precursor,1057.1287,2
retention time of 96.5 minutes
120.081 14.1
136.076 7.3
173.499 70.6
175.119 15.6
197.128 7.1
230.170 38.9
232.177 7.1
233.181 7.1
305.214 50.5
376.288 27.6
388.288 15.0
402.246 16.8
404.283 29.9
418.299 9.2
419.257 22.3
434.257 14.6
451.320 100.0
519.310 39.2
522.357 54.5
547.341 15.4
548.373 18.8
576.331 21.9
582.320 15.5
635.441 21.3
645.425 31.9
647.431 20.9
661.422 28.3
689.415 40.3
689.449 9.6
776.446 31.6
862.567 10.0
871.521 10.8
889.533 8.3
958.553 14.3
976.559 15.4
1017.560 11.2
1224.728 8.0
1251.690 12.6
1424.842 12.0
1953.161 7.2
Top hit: (tmtpro)-VDGISISFQNLLAK(tmtpro) (99%)
Chemical formula: C84[13C]14H163N19[15N]4O27
Precursor error: -0.5 ppm
Intensity explained: 60%
Protein: AP-3 complex subunit delta-1 (Ap3d1, F7F0K5)
Position in protein: 1125-1138
Order not fixed by the main ion series: F8-Q9, N10-L11
Fragment annotation: 120.081 -> Imm-F, 305.214 -> intact tag, 376.288 -> a1, 404.283 -> b1, 451.320 -> y1, 519.310 -> b2, 522.357 -> y2, 576.331 -> b3, 635.441 -> y3, 661.422 -> a4, 689.415 -> b4, 776.446 -> b5, 862.567 -> y5, 871.521 -> b6-H2O, 889.533 -> b6, 958.553 -> b7-H2O, 976.559 -> b7, 1224.728 -> y8, 1251.690 -> b9, 1424.842 -> y10

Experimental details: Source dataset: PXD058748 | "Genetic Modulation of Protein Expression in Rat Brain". The sample analysed here came from Rattus norvegicus. Sample conditions: material: whole brain. Peptides were generated by digestion with trypsin. Instrument = Orbitrap Fusion; fragmentation = HCD.